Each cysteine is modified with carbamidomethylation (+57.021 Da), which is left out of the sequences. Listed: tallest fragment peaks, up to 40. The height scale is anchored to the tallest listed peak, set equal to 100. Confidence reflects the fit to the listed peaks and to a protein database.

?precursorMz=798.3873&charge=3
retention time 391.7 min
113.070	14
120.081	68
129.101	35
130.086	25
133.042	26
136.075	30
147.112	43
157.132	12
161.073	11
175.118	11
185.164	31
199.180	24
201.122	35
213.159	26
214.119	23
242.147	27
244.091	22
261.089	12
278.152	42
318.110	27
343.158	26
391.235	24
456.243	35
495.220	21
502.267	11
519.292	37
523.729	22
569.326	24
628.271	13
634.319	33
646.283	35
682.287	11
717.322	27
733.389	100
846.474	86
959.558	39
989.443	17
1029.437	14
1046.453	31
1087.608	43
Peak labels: y6 at 733.389, y7 at 846.474, y10 at 1087.608, y1 at 147.112, y2 at 278.152, y8 at 959.558, y4 at 519.292, y1-H2O at 129.101, b6 at 646.283, internal-IVDQ at 456.243, y5 at 634.319, internal-IV-CO at 185.164, b11 at 1046.453, b7 at 717.322, internal-QI at 242.147, internal-GME at 318.110, internal-VDQ at 343.158, internal-IV at 213.159, C(cam) immonium at 133.042, y1-NH3 at 130.086, y3 at 391.235, internal-DQ at 244.091, b10 at 989.443, b11-NH3 at 1029.437, b6-H2O at 628.271, internal-ME at 261.089, y4-NH3 at 502.267
Best match: SPCSTIASNAGMEGAIIVDQIMK (0.99)
PTMs: only the fixed ones
Molecular formula: C99H169N27O35S3
Precursor error: -1.5 ppm
Explained intensity: 74%
Protein match: Heat shock protein 60 (TRIADDRAFT_54071, B3RR11)

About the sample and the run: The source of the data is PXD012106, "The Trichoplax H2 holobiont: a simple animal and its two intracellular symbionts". The sample derives from Trichoplax sp. H2. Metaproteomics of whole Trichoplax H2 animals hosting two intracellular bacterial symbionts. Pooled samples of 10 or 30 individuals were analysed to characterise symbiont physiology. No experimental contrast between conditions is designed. Recorded for this sample: material: whole animals. The protein sample was treated with trypsin for digestion. Fragmentation was carried out by HCD, with Q Exactive as the instrument.